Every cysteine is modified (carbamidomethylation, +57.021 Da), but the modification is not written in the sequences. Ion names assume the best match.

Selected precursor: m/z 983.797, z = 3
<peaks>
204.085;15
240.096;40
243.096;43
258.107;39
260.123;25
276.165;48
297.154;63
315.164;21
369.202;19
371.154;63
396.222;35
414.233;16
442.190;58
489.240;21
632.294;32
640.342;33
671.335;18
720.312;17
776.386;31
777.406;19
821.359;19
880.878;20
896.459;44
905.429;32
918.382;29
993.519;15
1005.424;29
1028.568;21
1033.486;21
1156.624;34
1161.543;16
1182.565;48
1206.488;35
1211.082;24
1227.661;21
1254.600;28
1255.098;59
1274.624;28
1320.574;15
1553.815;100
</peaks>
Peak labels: y4 = 489.240 | y7 +SSL = 776.386 | y8 +E = 905.429 | y9 +Q = 1033.486 | y10 +Q = 1161.543 | y11 +L = 1274.624 | y21++ = 1182.565 | y22++ +G = 1211.082 | y23++ +S = 1254.600 | b2 +[Acetyl]-AE = 243.096 | b3 +Q = 371.154 | b4 +A = 442.190 | y23++ iso1 = 1255.098
Plausible peptides:
#1 [Acetyl]-AEQASGPPLSSQHDEVLQQESSLGQER: very likely, 90%
Theoretical neutral mass: 2948.3748 Da | Intensity explained: 37% | Cleavages seen: 11 of 26 | Organism: Sparus aurata | Measured neutral mass: 2948.369 Da

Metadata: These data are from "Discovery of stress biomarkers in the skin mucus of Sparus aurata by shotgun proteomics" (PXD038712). Organism: Sparus aurata. Recorded for this sample: material: skin mucus; treatment: hypoxia. The peptides result from digestion with trypsin. Acquired on Q Exactive.